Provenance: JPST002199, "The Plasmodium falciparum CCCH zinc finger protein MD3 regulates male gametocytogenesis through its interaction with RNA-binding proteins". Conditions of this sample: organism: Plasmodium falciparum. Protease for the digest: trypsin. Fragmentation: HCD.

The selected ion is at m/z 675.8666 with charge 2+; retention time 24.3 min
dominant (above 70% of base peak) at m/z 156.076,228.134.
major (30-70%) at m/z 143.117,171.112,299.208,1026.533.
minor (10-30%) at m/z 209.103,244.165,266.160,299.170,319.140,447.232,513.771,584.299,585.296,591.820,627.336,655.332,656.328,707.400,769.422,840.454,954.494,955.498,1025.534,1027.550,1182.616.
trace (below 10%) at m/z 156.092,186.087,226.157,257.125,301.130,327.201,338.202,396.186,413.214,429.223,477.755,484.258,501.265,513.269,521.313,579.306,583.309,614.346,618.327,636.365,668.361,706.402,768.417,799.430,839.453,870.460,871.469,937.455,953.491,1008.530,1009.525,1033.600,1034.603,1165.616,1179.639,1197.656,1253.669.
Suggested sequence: VAGVANALAHKYH
Match probability: 0.99
Formula: C61H95N19O16 | Theoretical neutral mass: 1349.7204 Da | Backbone bonds with an ion: 11 of 12 | Peptide ends: one end was not made by the enzyme
Marked peaks: 143.12 a2, 156.08 y1, 171.11 b2, 228.13 b3, 257.13 internal-ANA, 299.17 internal-NAL, 299.21 a4, 301.13 y2-18, 319.14 y2, 327.20 b4, 429.22 y3-18, 447.23 y3, 583.31 b7, 584.30 y4, 655.33 y5, 768.42 y6, 839.45 y7, 953.49 y8